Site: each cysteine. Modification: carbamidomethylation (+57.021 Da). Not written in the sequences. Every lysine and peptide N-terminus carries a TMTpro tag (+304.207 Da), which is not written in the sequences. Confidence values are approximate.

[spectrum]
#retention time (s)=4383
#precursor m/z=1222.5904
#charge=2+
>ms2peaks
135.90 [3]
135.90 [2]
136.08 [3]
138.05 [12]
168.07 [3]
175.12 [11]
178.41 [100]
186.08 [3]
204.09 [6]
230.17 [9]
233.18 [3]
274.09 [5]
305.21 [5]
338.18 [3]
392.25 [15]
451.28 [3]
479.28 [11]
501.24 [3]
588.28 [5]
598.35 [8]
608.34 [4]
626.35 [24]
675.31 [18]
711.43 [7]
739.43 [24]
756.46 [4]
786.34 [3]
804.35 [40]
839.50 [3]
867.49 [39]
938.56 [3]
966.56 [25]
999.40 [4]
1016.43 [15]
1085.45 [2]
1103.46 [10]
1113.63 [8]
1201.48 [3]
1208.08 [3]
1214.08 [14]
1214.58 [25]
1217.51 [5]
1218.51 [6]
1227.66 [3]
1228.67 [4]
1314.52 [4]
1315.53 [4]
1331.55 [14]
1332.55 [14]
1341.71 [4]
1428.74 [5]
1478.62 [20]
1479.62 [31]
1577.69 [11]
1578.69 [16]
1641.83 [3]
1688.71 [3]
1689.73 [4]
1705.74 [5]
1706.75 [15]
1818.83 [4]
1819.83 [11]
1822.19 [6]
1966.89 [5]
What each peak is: 175.12 y1; 338.18 y2; 501.24 y3; 588.28 y4; 675.31 y5; 804.35 y6; 1016.43 y8; 1103.46 y9; 1217.51 y10; 1331.55 y11; 1478.62 y12; 1577.69 y13; 1705.74 y14; 1818.83 y15; 392.25 b1; 479.28 b2; 626.35 b3; 739.43 b4; 867.49 b5; 966.56 b6; 1113.63 b7; 1227.66 b8; 1341.71 b9; 1428.74 b10; 786.34 y6-H2O; 999.40 y8-NH3; 1085.45 y9-H2O; 1314.52 y11-NH3; 1688.71 y14-NH3; 608.34 b3-H2O; 451.28 a2; 598.35 a3; 711.43 a4; 839.50 a5; 938.56 a6; 1214.08 precursor-NH3++; 136.08 immonium Y; 305.21 tag ion; 1214.58 precursor-NH3++ isotope; 1218.51 y10 isotope; 1228.67 b8 isotope; 1315.53 y11-NH3 isotope; 1332.55 y11 isotope; 1479.62 y12 isotope; 1578.69 y13 isotope; 1689.73 y14-NH3 isotope
Putative peptide: SSFLQVFNNSPDESSYYR
Estimated confidence: firm
Modified residues: only the fixed ones
Mass error: +1.9 ppm
Share of listed intensity explained: 72%
Bond coverage: 16 of 17
Source protein: Protein transport protein Sec23A (SEC23A, Q15436)
Protein positions: 587-604
Organism: Homo sapiens
Observed mass: 2443.166 Da

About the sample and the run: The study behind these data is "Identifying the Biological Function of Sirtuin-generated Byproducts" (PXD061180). Species of origin: Homo sapiens. The study asks whether O-acetyl-ADP-ribose, a byproduct of sirtuin deacetylation, and related metabolites bind proteins. HCT116 cell lysates were treated with water or each metabolite, heated over a temperature gradient, and the soluble proteome was quantified in one TMTpro multiplex using a proteome integral solubility (PISA) assay. The runs are basic reversed-phase fractions of that single multiplex. Proteolytic enzyme: trypsin. Spectra were recorded on Orbitrap Fusion Lumos using HCD fragmentation.